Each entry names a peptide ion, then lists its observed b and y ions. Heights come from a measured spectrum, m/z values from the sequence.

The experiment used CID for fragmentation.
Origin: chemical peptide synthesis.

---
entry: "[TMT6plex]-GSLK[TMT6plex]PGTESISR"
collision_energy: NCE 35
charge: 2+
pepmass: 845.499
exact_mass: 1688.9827
peak_list:
  262.151: 0.030  # y2+
  287.192: 0.100  # b1+
  346.682: 0.150  # y6++
  374.224: 0.240  # b2+
  375.235: 0.130  # y3+
  423.719: 0.020  # y8++
  462.267: 1.000  # y4+
  487.308: 0.350  # b3+
  499.824: 0.060  # b6++
  550.347: 0.130  # b7++
  591.310: 0.150  # y5+
  602.348: 0.370  # y9++
  614.869: 0.540  # b8++
  658.385: 0.890  # b9++
  658.890: 0.040  # y10++
  692.357: 0.220  # y6+
  702.406: 0.320  # y11++
  714.927: 0.630  # b10++
  749.379: 0.560  # y7+
  758.443: 0.800  # b11++
  846.432: 0.020  # y8+
  941.618: 0.080  # b5+
  998.640: 0.080  # b6+
  1099.688: 0.110  # b7+
  1203.689: 0.400  # y9+
  1228.730: 0.860  # b8+
  1315.762: 0.020  # b9+
  1316.774: 0.160  # y10+
  1403.806: 0.080  # y11+
  1428.846: 0.140  # b10+
  1515.878: 0.340  # b11+

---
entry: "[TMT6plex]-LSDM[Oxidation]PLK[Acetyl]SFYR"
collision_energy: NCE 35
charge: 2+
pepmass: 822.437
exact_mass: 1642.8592
peak_list:
  338.182: 0.010  # y2+
  343.254: 0.090  # b1+
  430.286: 0.050  # b2+
  485.251: 0.020  # y3+
  536.799: 0.010  # b7++
  545.313: 1.000  # b3+
  572.283: 0.050  # y4+
  580.315: 0.020  # b8++
  692.349: 0.060  # b4+
  742.388: 0.030  # y5+
  855.472: 0.030  # y6+
  902.485: 0.040  # b6+
  952.525: 0.160  # y7+
  1072.591: 0.070  # b7+
  1099.560: 0.490  # y8+
  1159.623: 0.020  # b8+
  1214.587: 0.030  # y9+
  1301.620: 0.090  # y10+
  1306.691: 0.010  # b9+
  1469.755: 0.030  # b10+

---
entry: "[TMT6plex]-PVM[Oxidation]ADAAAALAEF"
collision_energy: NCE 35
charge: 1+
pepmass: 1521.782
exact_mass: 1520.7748
peak_list:
  426.291: 0.021  # b2+
  573.327: 0.043  # b3+
  644.364: 0.065  # b4+
  759.391: 0.527  # b5+
  830.428: 0.226  # b6+
  901.465: 0.430  # b7+
  972.502: 0.656  # b8+
  1043.539: 0.925  # b9+
  1156.623: 0.979  # b10+
  1227.661: 0.785  # b11+
  1356.703: 1.000  # b12+